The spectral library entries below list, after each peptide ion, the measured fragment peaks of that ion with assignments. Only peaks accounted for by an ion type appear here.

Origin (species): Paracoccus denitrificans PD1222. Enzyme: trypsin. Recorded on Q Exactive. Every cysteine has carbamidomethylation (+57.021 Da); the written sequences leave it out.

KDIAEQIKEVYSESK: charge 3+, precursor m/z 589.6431
129.103: 10000 (y1-H2O)
130.087: 960 (y1-NH3)
136.076: 4319 (imm. Y)
147.113: 2512 (y1)
226.119: 1006 (b2-H2O)
227.103: 740 (b2-NH3)
234.145: 3810 (y2)
357.211: 707 (b3)
450.221: 576 (y4)
613.284: 1772 (y5)
661.338: 758 (y11-H2O²⁺)
667.345: 620 (b6-H2O)
712.354: 941 (y6)
762.400: 631 (y13²⁺)
841.394: 1085 (y7)
969.500: 808 (y8)
How sure: 99%

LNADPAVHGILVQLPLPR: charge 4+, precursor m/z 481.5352
175.118: 3576 (y1)
200.139: 1470 (a2)
211.109: 1309 (b2-NH3)
228.135: 10000 (b2)
241.658: 6044 (y4²⁺)
255.146: 7444 (y2-NH3)
272.172: 8788 (y2)
282.147: 1187 (b3-NH3)
385.256: 2019 (y3)
414.196: 1510 (b4)
438.224: 1330 (b9²⁺)
551.303: 1488 (b11²⁺)
575.330: 1629 (int. PAVHGI)
595.396: 5121 (y5)
988.521: 4402 (b10)
How sure: 99%

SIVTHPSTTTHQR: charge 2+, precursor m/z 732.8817
110.072: 4373 (imm. H)
173.129: 1300 (a2)
175.120: 405 (y1)
201.123: 2308 (b2)
211.120: 349 (int. TH-CO)
235.120: 385 (int. HP)
239.115: 1234 (int. TH)
300.191: 413 (b3)
338.184: 337 (int. VTH)
383.231: 322 (b4-H2O)
401.242: 444 (b4)
510.302: 1907 (a5)
520.289: 1141 (b5-H2O)
532.766: 374 (y9²⁺)
538.298: 1000 (b5)
830.409: 620 (y7)
927.465: 10000 (y8)
1064.514: 1185 (y9)
1165.576: 497 (y10)
How sure: 99%

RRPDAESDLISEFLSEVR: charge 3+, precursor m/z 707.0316
157.109: 336 (b2²⁺)
158.093: 290 (y1-NH3)
173.129: 208 (int. IS-CO)
175.120: 1636 (y1)
201.124: 297 (int. IS)
217.081: 260 (int. ES)
257.160: 530 (y2-NH3)
263.149: 6546 (b4²⁺)
274.188: 4178 (y2)
313.210: 248 (b2)
363.189: 1441 (b6²⁺)
455.215: 265 (b8-H2O²⁺)
464.218: 10000 (b8²⁺)
490.262: 1516 (y4)
520.760: 3777 (b9²⁺)
525.287: 621 (b4)
577.302: 2068 (b10²⁺)
603.350: 1139 (y5)
620.816: 654 (b11²⁺)
676.331: 319 (b12-H2O²⁺)
685.338: 1617 (b12²⁺)
701.030: 628 (precursor-H2O³⁺)
701.358: 1019 (precursor-NH3³⁺)
750.414: 2083 (y6)
758.874: 1280 (b13²⁺)
815.413: 350 (b14²⁺)
849.925: 249 (b15-H2O²⁺)
858.925: 351 (b15²⁺)
879.448: 1180 (y7)
910.406: 1012 (b8-NH3)
914.946: 254 (b16-NH3²⁺)
923.451: 1861 (b16²⁺)
948.488: 211 (y8-H2O)
966.489: 5469 (y8)
1023.476: 527 (b9-NH3)
1079.578: 1395 (y9)
1192.661: 2527 (y10)
1394.731: 533 (y12)
1594.806: 1467 (y14)
How sure: 99%

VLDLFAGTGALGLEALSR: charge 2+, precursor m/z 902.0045
175.119: 1506 (y1)
185.129: 676 (int. AL)
185.165: 2025 (a2)
201.123: 1065 (int. LS)
213.159: 2115 (b2)
215.139: 739 (int. LE-CO)
219.113: 336 (int. FA)
229.118: 1608 (int. LD)
233.166: 716 (int. LF-CO)
243.134: 738 (int. LE)
261.160: 1108 (int. LF)
262.151: 1229 (y2)
314.172: 346 (int. LEA)
328.187: 10000 (b3)
332.197: 743 (int. LFA)
342.202: 951 (int. LDL)
375.236: 659 (y3)
376.187: 2108 (int. DLF)
413.279: 1802 (a4)
441.270: 1229 (b4)
446.272: 1650 (y4)
447.223: 1196 (int. DLFA)
489.272: 329 (int. LDLF)
575.318: 986 (y5)
588.343: 367 (b5)
688.400: 784 (y6)
745.420: 4016 (y7)
858.505: 2485 (y8)
929.545: 1608 (y9)
986.565: 5171 (y10)
1087.613: 2944 (y11)
1126.626: 1005 (y12-H2O)
1127.615: 341 (y12-NH3)
1144.633: 9541 (y12)
1197.657: 950 (y13-H2O)
1215.670: 9473 (y13)
1344.737: 378 (y14-H2O)
1345.724: 299 (y14-NH3)
1362.742: 5122 (y14)
1590.845: 874 (y16)
How sure: 99%

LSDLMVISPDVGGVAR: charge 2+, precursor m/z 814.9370
173.129: 229 (a2)
175.119: 742 (y1)
183.113: 204 (b2-H2O)
185.165: 196 (int. VI-CO)
201.124: 897 (b2)
203.122: 393 (int. MV-CO)
213.160: 295 (int. VI)
217.137: 465 (int. LM-CO)
229.118: 641 (int. DL)
231.117: 531 (int. MV)
245.132: 1346 (int. LM)
246.156: 219 (y2)
298.140: 1621 (b3-H2O)
316.151: 5913 (b3)
344.201: 1013 (int. LMV)
360.159: 1014 (int. DLM)
401.239: 1589 (a4)
429.234: 1899 (b4)
431.233: 217 (int. MVIS)
447.191: 2104 (int. SDLM)
457.285: 309 (int. LMVI)
532.281: 596 (a5)
542.259: 423 (b5-H2O)
558.336: 3352 (y6)
560.276: 1638 (b5)
631.349: 421 (a6)
659.342: 1298 (b6)
673.361: 573 (y7)
770.415: 4902 (y8)
840.423: 202 (y9-NH3)
857.448: 8872 (y9)
970.532: 10000 (y10)
1069.601: 5864 (y11)
1200.642: 3130 (y12)
1313.736: 258 (y13)
How sure: 99%